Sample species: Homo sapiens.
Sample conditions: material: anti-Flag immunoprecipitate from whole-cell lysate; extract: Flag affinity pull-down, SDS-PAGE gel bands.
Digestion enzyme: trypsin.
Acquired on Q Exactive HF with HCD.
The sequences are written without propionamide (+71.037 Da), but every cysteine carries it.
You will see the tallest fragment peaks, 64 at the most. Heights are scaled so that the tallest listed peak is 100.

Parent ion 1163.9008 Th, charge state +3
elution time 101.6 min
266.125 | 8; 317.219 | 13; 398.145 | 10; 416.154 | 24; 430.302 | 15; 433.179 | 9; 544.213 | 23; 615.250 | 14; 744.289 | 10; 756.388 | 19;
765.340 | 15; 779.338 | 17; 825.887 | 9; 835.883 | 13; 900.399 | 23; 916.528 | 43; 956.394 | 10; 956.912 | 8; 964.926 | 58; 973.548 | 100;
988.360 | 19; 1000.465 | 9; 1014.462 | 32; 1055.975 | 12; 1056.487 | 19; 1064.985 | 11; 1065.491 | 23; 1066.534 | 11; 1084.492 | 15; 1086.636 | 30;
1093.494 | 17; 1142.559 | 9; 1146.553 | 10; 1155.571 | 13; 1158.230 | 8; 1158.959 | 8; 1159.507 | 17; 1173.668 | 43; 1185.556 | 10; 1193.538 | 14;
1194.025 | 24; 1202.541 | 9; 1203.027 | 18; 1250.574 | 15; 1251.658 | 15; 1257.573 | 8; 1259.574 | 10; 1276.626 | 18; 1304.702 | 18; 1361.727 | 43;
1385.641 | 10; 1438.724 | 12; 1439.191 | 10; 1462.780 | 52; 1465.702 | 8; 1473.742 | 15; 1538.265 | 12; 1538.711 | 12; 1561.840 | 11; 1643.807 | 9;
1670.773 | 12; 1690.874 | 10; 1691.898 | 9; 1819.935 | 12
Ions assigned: 317.219 [y3], 430.302 [y4], 916.528 [y8], 973.548 [y9], 1086.636 [y10], 1173.668 [y11], 1304.702 [y12], 1361.727 [y13], 1462.780 [y14], 1561.840 [y15], 1690.874 [y16], 1819.935 [y17], 1251.658 [y22^2], 1473.742 [y26^2], 416.154 [b3], 544.213 [b4], 615.250 [b5], 744.289 [b6], 988.360 [b8], 1257.573 [b10], 779.338 [b12^2], 1670.773 [b13], 835.883 [b13^2], 900.399 [b14^2], 964.926 [b15^2], 1014.462 [b16^2], 1064.985 [b17^2], 1093.494 [b18^2], 1202.541 [b20^2], 398.145 [b3-H2O], 1055.975 [b17-H2O^2], 1056.487 [b17-NH3^2], 1084.492 [b18-H2O^2], 1193.538 [b20-H2O^2], 1194.025 [b20-NH3^2], 1250.574 [b21-NH3^2], 1158.230 [precursor-NH3^3], 266.125 [int. HQ], 1065.491 [b17^2 M+1]
Hits:
1. YDHQAEEDLRNWIEEVTGMSIGPNFQLGLK (0.99)
PTMs: none; Molecular formula: C154H233N41O50S; Bonds covered: 19 of 29; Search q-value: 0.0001; Source protein: Calponin-3 (CNN3, Q15417); Residues: 24-53; Neutral mass: 3488.681 Da; Residues the ladder does not order: Y1-H3, E7-D8, L9-R10, N11-W12, P23-Q26, G28-K30